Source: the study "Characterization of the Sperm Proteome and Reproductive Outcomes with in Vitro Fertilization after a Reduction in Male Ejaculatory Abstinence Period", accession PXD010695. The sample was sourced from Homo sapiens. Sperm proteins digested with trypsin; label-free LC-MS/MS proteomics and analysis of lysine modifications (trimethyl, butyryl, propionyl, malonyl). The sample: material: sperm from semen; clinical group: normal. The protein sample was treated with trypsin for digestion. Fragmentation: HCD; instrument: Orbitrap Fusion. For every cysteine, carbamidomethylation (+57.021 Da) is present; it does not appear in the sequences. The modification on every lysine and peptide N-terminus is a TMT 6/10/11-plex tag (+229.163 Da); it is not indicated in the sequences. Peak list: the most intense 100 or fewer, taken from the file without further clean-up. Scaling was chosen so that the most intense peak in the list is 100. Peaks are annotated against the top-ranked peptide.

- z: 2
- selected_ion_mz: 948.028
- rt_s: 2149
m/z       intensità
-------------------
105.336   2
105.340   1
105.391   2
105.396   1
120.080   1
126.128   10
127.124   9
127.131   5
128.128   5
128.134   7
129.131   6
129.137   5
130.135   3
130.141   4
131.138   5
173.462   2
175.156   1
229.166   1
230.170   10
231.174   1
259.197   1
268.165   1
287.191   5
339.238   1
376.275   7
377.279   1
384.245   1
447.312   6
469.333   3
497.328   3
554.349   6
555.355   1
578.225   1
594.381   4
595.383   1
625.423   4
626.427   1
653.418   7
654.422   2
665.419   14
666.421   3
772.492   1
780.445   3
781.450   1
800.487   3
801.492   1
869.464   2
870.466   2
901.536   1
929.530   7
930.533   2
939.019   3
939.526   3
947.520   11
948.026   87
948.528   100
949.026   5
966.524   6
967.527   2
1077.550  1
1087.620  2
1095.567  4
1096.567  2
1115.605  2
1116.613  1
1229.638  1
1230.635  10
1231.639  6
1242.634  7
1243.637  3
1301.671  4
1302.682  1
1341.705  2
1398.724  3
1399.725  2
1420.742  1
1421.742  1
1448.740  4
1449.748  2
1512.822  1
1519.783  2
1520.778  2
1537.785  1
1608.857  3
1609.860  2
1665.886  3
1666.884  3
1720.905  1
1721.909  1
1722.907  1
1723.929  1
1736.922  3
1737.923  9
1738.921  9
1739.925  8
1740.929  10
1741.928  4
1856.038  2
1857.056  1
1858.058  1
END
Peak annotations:
376.275 → y1
447.312 → y2
594.381 → y3
665.419 → y4
780.445 → y5
966.524 → y6
1095.567 → y7
1242.634 → y8
1341.705 → y9
1398.724 → y10
1608.857 → y12
287.191 → b1
384.245 → b2
497.328 → b3
554.349 → b4
653.418 → b5
800.487 → b6
929.530 → b7
1115.605 → b8
1230.635 → b9
1301.671 → b10
1448.740 → b11
1519.783 → b12
1077.550 → y7-H2O
259.197 → a1
469.333 → a3
625.423 → a5
772.492 → a6
901.536 → a7
1087.620 → a8
1420.742 → a11
939.019 → p-H2O 2+
948.026 → p 2+
268.165 → internal-PLG
578.225 → internal-FEWD
120.080 → F immonium
230.170 → intact tag
126.128 → reporter ion
127.124 → reporter ion
127.131 → reporter ion
128.128 → reporter ion
128.134 → reporter ion
129.131 → reporter ion
129.137 → reporter ion
130.135 → reporter ion
130.141 → reporter ion
131.138 → reporter ion
231.174 → intact tag 13C
377.279 → y1 13C
555.355 → b4 13C
595.383 → y3 13C
626.427 → a5 13C
654.422 → b5 13C
666.421 → y4 13C
781.450 → y5 13C
801.492 → b6 13C
930.533 → b7 13C
939.526 → p-H2O 2+ 13C
948.528 → p 2+ 13C
949.026 → p 2+ 13C2
967.527 → y6 13C
1096.567 → y7 13C
1116.613 → b8 13C
1231.639 → b9 13C
1243.637 → y8 13C
1302.682 → b10 13C
1399.725 → y10 13C
1421.742 → a11 13C
1449.748 → b11 13C
1520.778 → b12 13C
1609.860 → y12 13C
Call: GPLGVFEWDAFAK
Estimated probability: 99%
PTMs: only the fixed ones; Calculated mass: 1894.0395 Da; Intensity explained: 84%; Species: Homo sapiens; Neutral mass: 1894.041 Da; Cleavage: one end was not made by the enzyme